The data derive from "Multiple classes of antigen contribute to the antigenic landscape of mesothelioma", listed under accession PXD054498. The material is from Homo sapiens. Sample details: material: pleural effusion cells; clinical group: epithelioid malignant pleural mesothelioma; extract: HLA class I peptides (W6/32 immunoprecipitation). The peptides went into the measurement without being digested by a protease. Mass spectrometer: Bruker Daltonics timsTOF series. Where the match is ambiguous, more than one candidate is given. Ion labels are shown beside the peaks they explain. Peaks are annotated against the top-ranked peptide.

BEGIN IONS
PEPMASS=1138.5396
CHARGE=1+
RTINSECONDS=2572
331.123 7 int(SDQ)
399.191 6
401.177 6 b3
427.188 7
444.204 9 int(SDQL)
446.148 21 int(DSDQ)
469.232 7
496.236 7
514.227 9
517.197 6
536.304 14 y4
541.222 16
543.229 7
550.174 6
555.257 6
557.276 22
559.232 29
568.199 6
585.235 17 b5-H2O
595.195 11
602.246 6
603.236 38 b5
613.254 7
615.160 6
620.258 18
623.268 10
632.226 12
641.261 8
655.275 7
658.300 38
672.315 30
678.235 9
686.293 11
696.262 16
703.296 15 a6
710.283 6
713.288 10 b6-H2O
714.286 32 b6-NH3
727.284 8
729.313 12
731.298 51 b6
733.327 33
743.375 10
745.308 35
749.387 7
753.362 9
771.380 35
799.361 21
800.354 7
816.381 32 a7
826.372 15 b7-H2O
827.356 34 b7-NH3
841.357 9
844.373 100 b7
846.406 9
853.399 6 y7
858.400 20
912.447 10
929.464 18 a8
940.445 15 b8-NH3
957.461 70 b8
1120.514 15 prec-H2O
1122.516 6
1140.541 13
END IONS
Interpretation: WVDSDQLLY
Estimated confidence: 0.99
Mods: none; Formula: C53H75N11O17; Calculated mass: 1137.5342 Da; Precursor mass error: -1.7 ppm; Share of listed intensity explained: 48%; Bond coverage: 6 of 8; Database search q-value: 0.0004; Protein: Large ribosomal subunit protein mL37 (MRPL37, Q9BZE1); Protein positions: 375-383; Protein's organism: Homo sapiens; Measured neutral mass: 1137.532 Da